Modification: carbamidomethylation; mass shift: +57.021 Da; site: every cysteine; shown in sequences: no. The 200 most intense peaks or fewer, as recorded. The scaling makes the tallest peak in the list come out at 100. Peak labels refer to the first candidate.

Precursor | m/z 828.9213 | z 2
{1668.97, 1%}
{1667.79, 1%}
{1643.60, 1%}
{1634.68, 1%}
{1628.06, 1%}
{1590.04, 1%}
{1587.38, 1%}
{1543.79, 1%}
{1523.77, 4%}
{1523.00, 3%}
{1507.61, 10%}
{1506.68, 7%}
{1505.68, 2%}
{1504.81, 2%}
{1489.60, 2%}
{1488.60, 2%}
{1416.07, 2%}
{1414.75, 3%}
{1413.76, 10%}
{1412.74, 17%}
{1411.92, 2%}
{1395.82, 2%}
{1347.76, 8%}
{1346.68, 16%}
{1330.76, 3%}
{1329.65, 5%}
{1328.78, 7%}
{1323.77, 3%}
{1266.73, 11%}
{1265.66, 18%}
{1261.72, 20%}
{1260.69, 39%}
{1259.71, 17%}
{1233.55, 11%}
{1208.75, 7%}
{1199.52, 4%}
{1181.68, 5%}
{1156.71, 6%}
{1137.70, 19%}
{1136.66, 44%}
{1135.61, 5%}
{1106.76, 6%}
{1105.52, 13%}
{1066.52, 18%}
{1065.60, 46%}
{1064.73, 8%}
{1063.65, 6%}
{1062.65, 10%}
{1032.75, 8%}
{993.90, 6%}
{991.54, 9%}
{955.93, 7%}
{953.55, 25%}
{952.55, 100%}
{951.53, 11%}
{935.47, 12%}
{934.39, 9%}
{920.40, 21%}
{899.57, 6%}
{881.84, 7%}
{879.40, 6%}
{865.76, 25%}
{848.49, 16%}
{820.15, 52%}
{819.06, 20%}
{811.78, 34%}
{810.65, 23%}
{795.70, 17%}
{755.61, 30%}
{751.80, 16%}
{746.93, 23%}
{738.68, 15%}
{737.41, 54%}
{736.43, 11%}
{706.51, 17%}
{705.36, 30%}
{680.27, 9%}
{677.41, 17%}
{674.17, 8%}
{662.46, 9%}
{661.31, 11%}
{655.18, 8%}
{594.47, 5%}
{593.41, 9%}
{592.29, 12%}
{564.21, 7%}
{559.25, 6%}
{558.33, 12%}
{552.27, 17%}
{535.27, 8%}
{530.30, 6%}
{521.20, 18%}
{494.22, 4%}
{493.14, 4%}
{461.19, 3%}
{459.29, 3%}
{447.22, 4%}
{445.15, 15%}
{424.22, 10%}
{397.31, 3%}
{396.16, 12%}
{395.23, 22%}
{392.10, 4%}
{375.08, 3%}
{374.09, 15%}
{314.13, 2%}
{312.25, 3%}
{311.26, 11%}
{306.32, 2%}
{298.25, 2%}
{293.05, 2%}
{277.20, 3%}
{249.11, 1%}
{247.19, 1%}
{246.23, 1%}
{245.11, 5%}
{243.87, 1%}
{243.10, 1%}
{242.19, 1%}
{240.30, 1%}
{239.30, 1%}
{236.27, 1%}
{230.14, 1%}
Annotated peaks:
y(2): 311.26
y(3): 424.22
y(4): 552.27
y(5): 680.27
y(6): 737.41
y(8): 952.55
y(9): 1065.60
y(10): 1136.66
y(11): 1265.66
y(12): 1412.74
y(13)++: 755.61
b(2): 245.11
b(3): 392.10
b(4): 521.20
b(5): 592.29
b(6): 705.36
b(8): 920.40
b(10): 1105.52
b(11): 1233.55
b(12): 1346.68
b(13): 1506.68
y(4)-NH3: 535.27
y(7)-NH3: 848.49
y(8)-NH3: 935.47
b(12)-H2O: 1328.78
a(5): 564.21
a(6): 677.41
parent-H2O++: 820.15
b(6) isotope: 706.51
y(8) isotope: 953.55
y(9) isotope: 1066.52
y(10) isotope: 1137.70
y(11) isotope: 1266.73
b(12) isotope: 1347.76
y(12) isotope: 1413.76
Best candidate: FPFEALSQGQQLCK[Label:2H(4)]
Estimated probability: 99%
Alternatives: none
Mods: a SILAC label on K14; Formula: C74H109[2H]4N19O22S; Precursor error: +0.1 ppm; Protein: Protein FAM76A (FAM76A, Q8TAV0); Organism: Homo sapiens; Precursor neutral mass: 1655.828 Da; Stretches of unproven order: S7-Q8

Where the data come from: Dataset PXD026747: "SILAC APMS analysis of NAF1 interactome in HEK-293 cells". The sample is from Homo sapiens. Experimental condition: strain: Flp-In T-REx 293; material: cells; time: 3 h induction. The peptides result from digestion with trypsin. Mass spectrometer: LTQ Orbitrap Elite. Fragment m/z values are accurate only to about 0.5.